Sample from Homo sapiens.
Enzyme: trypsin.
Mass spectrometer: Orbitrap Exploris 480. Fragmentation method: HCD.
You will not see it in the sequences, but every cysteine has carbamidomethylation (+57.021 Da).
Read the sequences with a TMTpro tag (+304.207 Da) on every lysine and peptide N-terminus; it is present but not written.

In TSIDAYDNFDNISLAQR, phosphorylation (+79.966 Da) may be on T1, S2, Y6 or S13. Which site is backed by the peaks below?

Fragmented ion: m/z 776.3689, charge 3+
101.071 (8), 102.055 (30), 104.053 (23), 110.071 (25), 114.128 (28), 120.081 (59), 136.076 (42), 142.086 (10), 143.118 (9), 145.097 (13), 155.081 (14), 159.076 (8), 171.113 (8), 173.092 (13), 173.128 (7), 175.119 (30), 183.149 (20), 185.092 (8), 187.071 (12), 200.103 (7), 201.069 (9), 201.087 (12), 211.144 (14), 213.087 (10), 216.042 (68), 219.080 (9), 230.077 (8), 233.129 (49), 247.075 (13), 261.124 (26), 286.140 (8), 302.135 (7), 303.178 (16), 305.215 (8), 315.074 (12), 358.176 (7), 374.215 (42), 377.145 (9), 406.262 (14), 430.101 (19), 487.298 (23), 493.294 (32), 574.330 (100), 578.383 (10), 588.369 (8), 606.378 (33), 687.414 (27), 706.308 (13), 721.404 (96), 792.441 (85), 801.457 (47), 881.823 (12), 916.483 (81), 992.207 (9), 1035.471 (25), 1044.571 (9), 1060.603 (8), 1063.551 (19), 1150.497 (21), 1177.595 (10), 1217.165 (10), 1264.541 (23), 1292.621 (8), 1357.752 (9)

For b3 at 606.378, b4 at 721.404 and b5 at 792.441, Y6 gives a match and placement on S2 gives none. Evidence: b3 at 606.378, b4 at 721.404 and b5 at 792.441. Fits Y6. Does not fit T1. Judged by y5 at 574.330, y7 at 801.457 and y8 at 916.483, the fit is to Y6 and not to S13. TSIDAY(+79.97)DNFDNISLAQR, with Y6 as the site.

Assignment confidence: firm
Fragment ions: y5 = 574.330 | b4 = 721.404 | b5 = 792.441 | y8 = 916.483 | immonium Y(ph) = 216.042 | immonium F = 120.081 | y7 = 801.457 | y3 = 374.215 | immonium Y = 136.076 | b3 = 606.378 | b2 = 493.294 | y1 = 175.119 | y6 = 687.414 | b6 = 1035.471 | b8 = 1264.541 | y4 = 487.298 | b7 = 1150.497 | y9 = 1063.551 | internal DAY(+79.97) = 430.101 | y2 = 303.178 | b1 = 406.262 | internal DA = 187.071 | internal AY(+79.97) = 315.074 | a3 = 578.383 | y10 = 1177.595 | internal DNF = 377.145 | internal DA-CO = 159.076 | immonium Q = 101.071 | y11 = 1292.621 | intact tag = 305.215 | b3-H2O = 588.369 | internal DN = 230.077 | internal AQ = 200.103